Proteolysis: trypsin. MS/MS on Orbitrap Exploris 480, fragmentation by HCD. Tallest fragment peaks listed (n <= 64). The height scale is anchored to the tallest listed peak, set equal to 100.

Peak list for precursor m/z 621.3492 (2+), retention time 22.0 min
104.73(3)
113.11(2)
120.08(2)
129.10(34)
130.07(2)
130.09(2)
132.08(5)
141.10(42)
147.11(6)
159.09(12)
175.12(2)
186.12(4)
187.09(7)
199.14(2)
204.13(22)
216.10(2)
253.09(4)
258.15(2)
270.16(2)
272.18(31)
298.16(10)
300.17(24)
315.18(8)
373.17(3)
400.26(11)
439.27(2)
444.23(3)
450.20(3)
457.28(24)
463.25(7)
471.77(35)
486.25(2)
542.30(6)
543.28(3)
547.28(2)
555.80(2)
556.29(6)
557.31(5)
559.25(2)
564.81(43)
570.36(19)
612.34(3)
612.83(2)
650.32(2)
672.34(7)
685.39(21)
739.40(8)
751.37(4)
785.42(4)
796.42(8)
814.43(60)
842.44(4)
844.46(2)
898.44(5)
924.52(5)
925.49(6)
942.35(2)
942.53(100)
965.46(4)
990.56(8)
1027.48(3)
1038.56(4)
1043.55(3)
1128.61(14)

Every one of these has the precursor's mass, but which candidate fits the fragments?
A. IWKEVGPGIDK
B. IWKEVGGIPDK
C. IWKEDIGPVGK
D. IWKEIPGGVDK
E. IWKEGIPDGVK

Answer: C, IWKEDIGPVGK. Matched b and y ions stand at 9 for A, 9 for B, 17 for C, 9 for D and 10 for E.

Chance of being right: 0.99
Peak assignments: 942.53 (y9) | 814.43 (y8) | 564.81 (y10^2) | 471.77 (y9^2) | 129.10 (y1-18) | 272.18 (a2) | 300.17 (b2) | 457.28 (y5) | 204.13 (y2) | 685.39 (y7) | 570.36 (y6) | 1128.61 (y10) | 159.09 (immonium W) | 400.26 (y4) | 796.42 (y8-18) | 315.18 (internal-WK) | 672.34 (b5) | 463.25 (y9-17^2) | 147.11 (y1) | 556.29 (y10-17^2) | 924.52 (y9-18) | 557.31 (b4) | 186.12 (y2-18) | 785.42 (b6) | 1038.56 (b9) | 842.44 (b7) | 612.34 (parent-18^2) | 373.17 (internal-KED) | 444.23 (internal-WKE) | 612.83 (parent-17^2) | 555.80 (y10-18^2) | 559.25 (internal-WKED) | 486.25 (internal-KEDI) | 130.09 (y1-17) | 258.15 (internal-KE)